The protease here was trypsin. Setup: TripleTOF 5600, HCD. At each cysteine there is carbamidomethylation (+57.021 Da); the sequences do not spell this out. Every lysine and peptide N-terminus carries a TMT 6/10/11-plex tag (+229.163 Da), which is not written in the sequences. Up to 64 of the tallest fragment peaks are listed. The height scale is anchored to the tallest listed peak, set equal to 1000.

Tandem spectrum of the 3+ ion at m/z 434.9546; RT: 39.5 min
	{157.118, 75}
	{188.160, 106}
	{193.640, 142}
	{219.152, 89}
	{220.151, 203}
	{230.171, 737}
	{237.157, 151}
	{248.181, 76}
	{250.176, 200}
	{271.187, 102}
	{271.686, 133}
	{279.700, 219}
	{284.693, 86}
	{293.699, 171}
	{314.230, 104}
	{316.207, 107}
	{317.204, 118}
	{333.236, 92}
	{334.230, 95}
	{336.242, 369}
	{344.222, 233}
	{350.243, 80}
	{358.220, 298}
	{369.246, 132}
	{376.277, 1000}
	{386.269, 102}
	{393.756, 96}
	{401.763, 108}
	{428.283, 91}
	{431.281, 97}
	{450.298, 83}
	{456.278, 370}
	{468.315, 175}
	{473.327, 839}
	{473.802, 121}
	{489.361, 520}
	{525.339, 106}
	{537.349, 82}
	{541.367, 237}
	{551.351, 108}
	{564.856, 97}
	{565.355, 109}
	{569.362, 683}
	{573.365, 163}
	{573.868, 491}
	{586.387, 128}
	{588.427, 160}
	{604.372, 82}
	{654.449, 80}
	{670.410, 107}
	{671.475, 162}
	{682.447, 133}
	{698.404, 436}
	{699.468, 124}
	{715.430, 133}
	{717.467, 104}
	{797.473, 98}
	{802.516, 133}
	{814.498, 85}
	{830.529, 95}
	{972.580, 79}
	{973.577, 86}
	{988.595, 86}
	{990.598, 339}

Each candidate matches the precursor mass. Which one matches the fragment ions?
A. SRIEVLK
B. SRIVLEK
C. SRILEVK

Answer: A (SRIEVLK). Looking at matched b and y ions, we get 11 for A, 6 for B and 8 for C.

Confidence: 99%
Fragment annotation:
- intact tag, 230.171
- b_2++, 237.157
- b_3-H2O++, 284.693
- b_3++, 293.699
- b_1, 317.204
- b_4++, 358.220
- y_1, 376.277
- b_2-NH3, 456.278
- y_2, 489.361
- b_3-NH3, 569.362
- b_3, 586.387
- y_3, 588.427
- b_4-NH3, 698.404
- y_4-H2O, 699.468
- b_4, 715.430
- y_4, 717.467
- b_5-NH3, 797.473
- b_5, 814.498